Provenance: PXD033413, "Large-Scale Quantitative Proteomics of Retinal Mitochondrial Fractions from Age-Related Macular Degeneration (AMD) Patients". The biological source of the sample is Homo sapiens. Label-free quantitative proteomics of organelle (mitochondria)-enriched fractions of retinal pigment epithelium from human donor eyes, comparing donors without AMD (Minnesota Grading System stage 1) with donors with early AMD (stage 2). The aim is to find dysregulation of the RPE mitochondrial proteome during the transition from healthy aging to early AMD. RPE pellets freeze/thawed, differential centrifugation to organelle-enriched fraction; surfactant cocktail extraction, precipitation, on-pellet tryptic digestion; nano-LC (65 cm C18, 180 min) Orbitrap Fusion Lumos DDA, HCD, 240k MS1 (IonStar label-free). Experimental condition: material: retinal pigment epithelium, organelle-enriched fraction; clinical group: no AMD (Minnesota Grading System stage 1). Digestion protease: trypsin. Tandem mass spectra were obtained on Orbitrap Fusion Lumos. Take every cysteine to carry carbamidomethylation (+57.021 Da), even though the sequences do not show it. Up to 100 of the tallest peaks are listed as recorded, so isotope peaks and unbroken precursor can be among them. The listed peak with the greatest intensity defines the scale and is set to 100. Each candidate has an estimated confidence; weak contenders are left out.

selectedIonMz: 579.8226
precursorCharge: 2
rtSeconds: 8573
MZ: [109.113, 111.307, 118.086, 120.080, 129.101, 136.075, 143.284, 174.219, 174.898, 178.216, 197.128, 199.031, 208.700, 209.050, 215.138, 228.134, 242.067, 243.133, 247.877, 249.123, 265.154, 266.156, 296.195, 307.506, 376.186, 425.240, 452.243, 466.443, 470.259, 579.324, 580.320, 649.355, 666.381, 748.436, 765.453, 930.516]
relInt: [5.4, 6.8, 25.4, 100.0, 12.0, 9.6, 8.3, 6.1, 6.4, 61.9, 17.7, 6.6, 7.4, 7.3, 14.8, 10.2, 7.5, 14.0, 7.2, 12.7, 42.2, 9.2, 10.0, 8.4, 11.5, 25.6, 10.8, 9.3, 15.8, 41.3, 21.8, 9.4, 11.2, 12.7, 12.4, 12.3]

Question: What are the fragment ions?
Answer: 118.09 y1 +V, 265.15 y2 +F, 243.13 b2 +EL, 470.26 b4 +LN, 666.38 b6 +PV, 765.45 b7 +V, 376.19 y3-18, 452.24 b4-18, 649.36 b6-17, 215.14 a2, 197.13 internal PV, 228.13 internal LN, 296.20 internal PVV, 425.24 internal PVVE, 120.08 imm F, 266.16 y2 13C

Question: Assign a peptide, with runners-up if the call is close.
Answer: ELLNPVVEFV
Probability correct: 0.99

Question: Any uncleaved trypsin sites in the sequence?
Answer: Missed sites: 0.

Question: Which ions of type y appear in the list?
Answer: y1 and y2.

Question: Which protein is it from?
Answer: DNA-dependent protein kinase catalytic subunit (PRKDC, P78527), residues 2453 to 2462.